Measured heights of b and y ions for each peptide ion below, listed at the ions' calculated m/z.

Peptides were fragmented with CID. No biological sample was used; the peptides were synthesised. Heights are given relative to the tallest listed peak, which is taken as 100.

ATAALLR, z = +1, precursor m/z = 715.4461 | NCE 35
244.129 : 15% [b3]
288.203 : 17% [y2]
315.166 : 47% [b4]
401.287 : 20% [y3]
428.250 : 100% [b5]
472.324 : 19% [y4]
541.334 : 36% [b6]
543.361 : 27% [y5]
644.409 : 9% [y6]

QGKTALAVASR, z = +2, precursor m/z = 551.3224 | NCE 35
333.188 : 33% [y3]
432.257 : 33% [y4]
458.782 : 67% [y9^2+]
503.294 : 100% [y5]
616.378 : 67% [y6]
687.415 : 67% [y7]
788.462 : 100% [y8]

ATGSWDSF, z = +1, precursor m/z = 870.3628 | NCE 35
253.118 : 1% [y2]
317.146 : 6% [b4]
368.145 : 8% [y3]
503.225 : 29% [b5]
554.225 : 37% [y4]
618.252 : 100% [b6]
641.257 : 14% [y5]
698.278 : 34% [y6]
705.284 : 80% [b7]
799.326 : 9% [y7]

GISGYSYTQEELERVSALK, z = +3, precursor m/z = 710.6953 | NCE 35
258.145 : 1% [b3]
478.230 : 2% [b5]
565.262 : 1% [b6]
651.357 : 1% [y11^2+]
701.880 : 5% [y12^2+]
783.412 : 5% [y13^2+]
826.928 : 32% [y14^2+]
908.460 : 15% [y15^2+]
936.971 : 20% [y16^2+]
980.487 : 100% [y17^2+]

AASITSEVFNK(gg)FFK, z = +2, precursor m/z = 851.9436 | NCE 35
294.181 : 11% [y2]
343.198 : 3% [b4]
441.250 : 25% [y3]
444.245 : 6% [b5]
531.277 : 3% [b6]
586.809 : 2% [y8^2+]
630.325 : 6% [y9^2+]
631.822 : 2% [b11^2+]
660.320 : 7% [b7]
680.848 : 20% [y10^2+]
683.388 : 25% [y4]
705.357 : 4% [b12^2+]
737.390 : 22% [y11^2+]
759.388 : 14% [b8]
780.906 : 25% [y12^2+]
797.430 : 52% [y5]
816.425 : 7% [y13^2+]
906.457 : 4% [b9]
944.499 : 100% [y6]
1020.500 : 6% [b10]
1043.567 : 52% [y7]
1172.610 : 27% [y8]
1259.642 : 55% [y9]
1262.638 : 15% [b11]
1360.690 : 45% [y10]
1409.706 : 13% [b12]
1473.774 : 1% [y11]
1556.774 : 17% [b13]

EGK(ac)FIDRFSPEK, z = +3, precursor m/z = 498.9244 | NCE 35
373.208 : 4% [y3]
382.208 : 8% [y6^2+]
439.722 : 42% [y7^2+]
460.240 : 3% [y4]
496.264 : 11% [y8^2+]
569.798 : 100% [y9^2+]
607.309 : 3% [y5]
654.851 : 2% [y10^2+]

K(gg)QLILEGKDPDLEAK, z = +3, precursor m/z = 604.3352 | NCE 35
186.106 : 3% [b2^2+]
218.150 : 28% [y2]
299.190 : 2% [b4^2+]
336.682 : 3% [y6^2+]
347.193 : 3% [y3]
355.732 : 4% [b5^2+]
371.204 : 11% [b2]
394.195 : 7% [y7^2+]
420.253 : 1% [b6^2+]
458.243 : 8% [y8^2+]
460.277 : 48% [y4]
484.288 : 21% [b3]
486.753 : 79% [y9^2+]
512.811 : 30% [b8^2+]
551.275 : 14% [y10^2+]
570.325 : 82% [b9^2+]
575.304 : 12% [y5]
597.372 : 25% [b4]
607.817 : 3% [y11^2+]
618.851 : 2% [b10^2+]
664.359 : 25% [y12^2+]
672.356 : 100% [y6]
676.364 : 54% [b11^2+]
710.456 : 22% [b5]
720.901 : 92% [y13^2+]
732.906 : 14% [b12^2+]
784.930 : 22% [y14^2+]
787.383 : 56% [y7]
797.428 : 88% [b13^2+]
832.946 : 20% [b14^2+]
839.499 : 47% [b6]
896.520 : 8% [b7]
915.478 : 3% [y8]
972.500 : 11% [y9]
1024.615 : 4% [b8]
1101.542 : 3% [y10]
1139.642 : 1% [b9]
1214.626 : 1% [y11]
1351.722 : 2% [b11]

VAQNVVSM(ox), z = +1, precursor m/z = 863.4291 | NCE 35
253.085 : 2% [y2]
299.171 : 4% [b3]
352.154 : 4% [y3]
413.214 : 13% [b4]
451.222 : 5% [y4]
512.283 : 63% [b5]
565.265 : 11% [y5]
611.351 : 100% [b6]
693.324 : 15% [y6]
698.383 : 23% [b7]
764.361 : 4% [y7]

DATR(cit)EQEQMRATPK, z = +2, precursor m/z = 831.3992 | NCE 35
244.166 : 23% [y2]
288.119 : 10% [b3]
345.213 : 5% [y3]
416.250 : 6% [y4]
544.779 : 10% [y9^2+]
545.727 : 3% [b9^2+]
572.352 : 17% [y5]
574.247 : 4% [b5]
609.301 : 32% [y10^2+]
623.778 : 3% [b10^2+]
659.296 : 5% [b11^2+]
687.843 : 9% [y11^2+]
702.305 : 1% [b6]
703.392 : 24% [y6]
709.820 : 2% [b12^2+]
738.367 : 15% [y12^2+]
758.346 : 5% [b13^2+]
773.886 : 84% [y13^2+]
959.406 : 3% [b8]
960.493 : 14% [y8]
1088.552 : 31% [y9]
1090.447 : 6% [b9]
1217.594 : 45% [y10]
1246.548 : 7% [b10]
1317.585 : 8% [b11]
1374.679 : 1% [y11]
1418.633 : 100% [b12]

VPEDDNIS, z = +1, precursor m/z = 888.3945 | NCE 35
326.171 : 2% [b3]
441.198 : 6% [b4]
556.225 : 14% [b5]
670.268 : 24% [b6]
783.352 : 100% [b7]
789.326 : 19% [y7]